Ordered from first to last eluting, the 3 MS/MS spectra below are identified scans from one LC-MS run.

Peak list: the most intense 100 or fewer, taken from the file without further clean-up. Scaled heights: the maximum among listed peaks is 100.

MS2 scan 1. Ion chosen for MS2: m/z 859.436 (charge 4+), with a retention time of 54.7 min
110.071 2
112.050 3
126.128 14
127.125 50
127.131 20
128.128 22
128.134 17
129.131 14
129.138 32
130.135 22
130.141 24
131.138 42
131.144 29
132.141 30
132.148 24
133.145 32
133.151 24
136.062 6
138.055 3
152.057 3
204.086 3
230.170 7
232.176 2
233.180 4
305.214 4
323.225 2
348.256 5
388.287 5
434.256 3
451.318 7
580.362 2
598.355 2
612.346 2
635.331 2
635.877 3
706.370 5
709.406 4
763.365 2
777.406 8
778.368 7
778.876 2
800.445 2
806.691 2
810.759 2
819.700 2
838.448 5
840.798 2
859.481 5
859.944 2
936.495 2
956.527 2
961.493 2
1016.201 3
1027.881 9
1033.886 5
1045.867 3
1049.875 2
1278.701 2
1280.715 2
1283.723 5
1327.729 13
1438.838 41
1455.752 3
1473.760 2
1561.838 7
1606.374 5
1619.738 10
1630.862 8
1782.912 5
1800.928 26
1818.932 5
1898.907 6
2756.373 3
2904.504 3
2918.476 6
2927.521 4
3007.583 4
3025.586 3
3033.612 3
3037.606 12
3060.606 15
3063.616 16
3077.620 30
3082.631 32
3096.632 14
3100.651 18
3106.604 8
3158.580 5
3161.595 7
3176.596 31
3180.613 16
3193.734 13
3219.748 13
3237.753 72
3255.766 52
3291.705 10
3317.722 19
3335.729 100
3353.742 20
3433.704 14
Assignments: 451.32 is y1+ +K[TMTpro], 580.36 is y2+ +Q[Deamidated], 709.41 is y3+ +E, 838.45 is y4+ +E, 635.88 is y5++ +K[TMTpro], 1438.84 is y7+ +PA, 434.26 is b1+ +[TMTpro]-E, 635.33 is b3+ +NS, 706.37 is b4+ +A, 777.41 is b5+ +A, 961.49 is b7+ +PS, 1327.73 is b10+ +PIR, 1561.84 is b12+ +PH, 1630.86 is b13-H3PO4+, 1898.91 is b15-H3PO4+, 110.07 is immonium H, 305.21 is tag ion, 126.13 is tag reporter, 127.13 is tag reporter, 127.13 is tag reporter, 128.13 is tag reporter, 128.13 is tag reporter, 129.13 is tag reporter, 129.14 is tag reporter, 130.14 is tag reporter, 130.14 is tag reporter, 131.14 is tag reporter, 131.14 is tag reporter, 132.14 is tag reporter, 132.15 is tag reporter, 133.15 is tag reporter, 133.15 is tag reporter
Top candidate: [TMTpro]-ENSAAPSPIRPHS[Phospho]T[Phospho]SPAK[TMTpro]EEQ[Deamidated]K[TMTpro]
Confidence: 90%
Elemental formula: C123[13C]21H237N33[15N]6O52P2; Backbone bonds with an ion: 13 of 21

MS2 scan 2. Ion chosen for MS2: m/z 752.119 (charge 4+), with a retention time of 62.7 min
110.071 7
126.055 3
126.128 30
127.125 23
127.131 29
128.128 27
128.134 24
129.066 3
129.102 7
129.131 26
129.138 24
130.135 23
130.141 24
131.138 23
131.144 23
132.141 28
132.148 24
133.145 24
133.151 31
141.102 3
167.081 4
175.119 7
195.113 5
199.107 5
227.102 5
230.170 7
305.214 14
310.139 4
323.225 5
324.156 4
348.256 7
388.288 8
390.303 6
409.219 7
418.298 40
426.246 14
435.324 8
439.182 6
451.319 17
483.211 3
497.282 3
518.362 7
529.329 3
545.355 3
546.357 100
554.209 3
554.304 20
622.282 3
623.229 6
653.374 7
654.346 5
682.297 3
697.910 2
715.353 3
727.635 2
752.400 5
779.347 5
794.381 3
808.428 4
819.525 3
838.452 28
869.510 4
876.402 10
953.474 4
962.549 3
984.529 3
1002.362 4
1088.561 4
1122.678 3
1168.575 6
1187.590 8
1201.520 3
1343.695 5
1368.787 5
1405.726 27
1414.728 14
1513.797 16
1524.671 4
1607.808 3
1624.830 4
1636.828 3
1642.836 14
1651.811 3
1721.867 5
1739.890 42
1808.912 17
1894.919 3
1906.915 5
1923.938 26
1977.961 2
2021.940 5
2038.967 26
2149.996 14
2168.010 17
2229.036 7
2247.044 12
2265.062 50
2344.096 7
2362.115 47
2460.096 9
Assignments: 175.12 is y1+ +R, 426.25 is y4+ +PPG, 497.28 is y5+ +A, 554.30 is y6+ +G, 653.37 is y7+ +V, 838.45 is y9+ +GQ, 953.47 is y10+ +N[Deamidated], 1187.59 is y12+ +PH, 1343.70 is y13+ +R, 1414.73 is y14+ +A, 1513.80 is y15+ +V, 1642.84 is y16+ +E, 1739.89 is y17+ +P, 2460.10 is y23+, 418.30 is b1+ +[TMTpro]-L, 546.36 is b2+ +Q, 869.51 is b5+ +PPE, 984.53 is b6+ +D, 2168.01 is b16+, 409.22 is y4-NH3+, 1624.83 is y16-H2O+, 1721.87 is y17-H2O+, 1808.91 is y18-H3PO4+, 1923.94 is y19-H3PO4+, 2038.97 is y20-H3PO4+, 2265.06 is y22-H3PO4+, 2362.12 is y23-H3PO4+, 529.33 is b2-NH3+, 1168.58 is b8-H3PO4+, 2150.00 is b16-H2O+, 390.30 is a1+, 518.36 is a2+, 129.07 is int. GA, 195.11 is int. PP, 199.11 is int. PE-CO, 227.10 is int. PE, 324.16 is int. PPE, 439.18 is int. PPED, 554.21 is int. PPEDD, 110.07 is immonium H, 305.21 is tag ion, 126.13 is tag reporter, 127.13 is tag reporter, 127.13 is tag reporter, 128.13 is tag reporter, 128.13 is tag reporter, 129.13 is tag reporter, 129.14 is tag reporter, 130.14 is tag reporter, 130.14 is tag reporter, 131.14 is tag reporter, 131.14 is tag reporter, 132.14 is tag reporter, 132.15 is tag reporter, 133.15 is tag reporter, 133.15 is tag reporter
Top candidate: [TMTpro]-LQPPEDDS[Phospho]PEVARPHN[Deamidated]GQVGAPPGR
Confidence: 90%
Elemental formula: C119[13C]7H199N36[15N]2O45P; Backbone bonds with an ion: 17 of 24

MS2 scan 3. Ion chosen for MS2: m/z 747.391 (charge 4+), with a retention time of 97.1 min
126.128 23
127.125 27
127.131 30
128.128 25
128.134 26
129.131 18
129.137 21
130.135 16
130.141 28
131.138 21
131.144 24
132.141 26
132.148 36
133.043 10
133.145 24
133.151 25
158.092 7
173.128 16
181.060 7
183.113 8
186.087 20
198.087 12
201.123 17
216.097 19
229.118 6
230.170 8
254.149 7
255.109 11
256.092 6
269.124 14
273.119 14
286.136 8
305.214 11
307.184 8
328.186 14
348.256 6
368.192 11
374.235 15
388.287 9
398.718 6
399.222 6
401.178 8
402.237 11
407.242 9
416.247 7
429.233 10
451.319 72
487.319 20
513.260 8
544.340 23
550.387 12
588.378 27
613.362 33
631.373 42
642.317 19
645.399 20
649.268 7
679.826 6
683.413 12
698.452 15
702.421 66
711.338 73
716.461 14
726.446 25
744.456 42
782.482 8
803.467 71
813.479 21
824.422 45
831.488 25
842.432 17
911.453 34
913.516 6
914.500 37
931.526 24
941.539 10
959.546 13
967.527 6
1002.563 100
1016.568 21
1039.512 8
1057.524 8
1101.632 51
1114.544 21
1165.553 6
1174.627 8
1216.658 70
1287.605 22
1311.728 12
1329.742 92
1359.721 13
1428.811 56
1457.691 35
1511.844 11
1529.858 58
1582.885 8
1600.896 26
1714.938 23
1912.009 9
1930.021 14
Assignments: 451.32 is y1+ +K[TMTpro], 588.38 is y2+ +H, 645.40 is y3+ +G, 702.42 is y4+ +G, 803.47 is y5+ +T, 402.24 is y5++, 931.53 is y6+ +Q, 1002.56 is y7+ +A, 1101.63 is y8+ +V, 1216.66 is y9+ +D, 1329.74 is y10+ +L, 1428.81 is y11+ +V, 1529.86 is y12+ +T, 1600.90 is y13+ +A, 1714.94 is y14+ +N, 1930.02 is y17+ +GSA, 642.32 is b3+ +[TMTpro]-S[Phospho]LG, 842.43 is b5+ +SL, 1057.52 is b7+ +SQ, 1114.54 is b8+ +G, 1457.69 is b12+, 913.52 is y6-H2O+, 914.50 is y6-NH3+, 1311.73 is y10-H2O+, 1511.84 is y12-H2O+, 1582.89 is y13-H2O+, 1912.01 is y17-H2O+, 487.32 is b2-H3PO4+, 544.34 is b3-H3PO4+, 631.37 is b4-H3PO4+, 711.34 is b4-H2O+, 744.46 is b5-H3PO4+, 824.42 is b5-H2O+, 831.49 is b6-H3PO4+, 911.45 is b6-H2O+, 959.55 is b7-H3PO4+, 1039.51 is b7-H2O+, 1016.57 is b8-H3PO4+, 1174.63 is b10-H3PO4+, 1359.72 is b12-H3PO4+, 158.09 is int. QG-CO, 173.13 is int. SL-CO, 183.11 is int. SL-H2O, 186.09 is int. QG, 198.09 is int. SQ-H2O, 201.12 is int. SL, 216.10 is int. SQ, 229.12 is int. LD, 255.11 is int. SQG-H2O, 273.12 is int. SQG, 328.19 is int. VLD, 399.22 is int. LDVA, 429.23 is int. TVLD, 305.21 is tag ion, 126.13 is tag reporter, 127.13 is tag reporter, 127.13 is tag reporter, 128.13 is tag reporter, 128.13 is tag reporter, 129.13 is tag reporter, 129.14 is tag reporter, 130.14 is tag reporter, 130.14 is tag reporter, 131.14 is tag reporter, 131.14 is tag reporter, 132.14 is tag reporter, 132.15 is tag reporter, 133.15 is tag reporter, 133.15 is tag reporter
Top candidate: [TMTpro]-S[Phospho]LGSLSQGSANATVLDVAQTGGHK[TMTpro]
Confidence: 99%
Elemental formula: C111[13C]14H211N32[15N]4O45P; Backbone bonds with an ion: 18 of 23; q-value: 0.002

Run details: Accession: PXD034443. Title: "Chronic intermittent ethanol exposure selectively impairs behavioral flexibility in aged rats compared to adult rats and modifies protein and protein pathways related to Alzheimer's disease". The sample material stems from Rattus norvegicus. Sample conditions: material: hippocampus; time: aged (70 weeks old at start); extract: phosphopeptide enrichment; tmt mix: ethanol gavage and water gavage rats; fraction: 4. Enzymatic digestion was performed using trypsin. For these measurements the instrument was Q Exactive HF.